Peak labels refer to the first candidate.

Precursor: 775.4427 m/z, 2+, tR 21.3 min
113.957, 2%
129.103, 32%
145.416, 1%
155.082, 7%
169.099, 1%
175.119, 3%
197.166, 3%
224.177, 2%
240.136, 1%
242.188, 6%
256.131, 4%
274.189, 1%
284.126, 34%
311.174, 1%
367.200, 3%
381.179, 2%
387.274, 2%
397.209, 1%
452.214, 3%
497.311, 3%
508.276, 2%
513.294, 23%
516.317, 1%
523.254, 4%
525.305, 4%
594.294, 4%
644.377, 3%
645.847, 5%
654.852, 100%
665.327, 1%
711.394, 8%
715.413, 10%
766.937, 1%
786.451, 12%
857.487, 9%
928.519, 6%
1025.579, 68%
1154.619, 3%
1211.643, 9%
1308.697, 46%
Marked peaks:
y(1): 175.119
y(2): 274.189
y(3): 387.274
y(4): 516.317
y(5): 644.377
y(6): 715.413
y(7): 786.451
y(8): 857.487
y(9): 928.519
y(10): 1025.579
y(10)^2: 513.294
y(11): 1154.619
y(12): 1211.643
y(13): 1308.697
y(13)^2: 654.852
y(14)^2: 711.394
b(2): 242.188
b(5): 525.305
y(13)-H2O^2: 645.847
b(2)-H2O: 224.177
b(5)-NH3: 508.276
a(5): 497.311
internal-PG: 155.082
internal-PA: 169.099
internal-PAA: 240.136
internal-PGE: 284.126
internal-PAAA: 311.174
internal-PGEP: 381.179
internal-IPGE: 397.209
internal-PGEPA: 452.214
internal-PGEPAA: 523.254
Putative peptide: KIPGEPAAAAQELVR
Chance of being right: 99%
Other candidates: nothing close
Chemical formula: C68H116N20O21
Error: +5.5 ppm
Measured neutral mass: 1548.871 Da

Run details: The sample is from Acididesulfobacillus acetoxydans. Conditions of this sample: strain: DSM 29876; material: cells; medium: anoxic basal medium with glycerol and yeast extract; time: mid-exponential phase; treatment: sulfate as electron acceptor (20 mM sulfate). Protease used: trypsin. Fragmentation was carried out by HCD, with Orbitrap Exploris 480 as the instrument.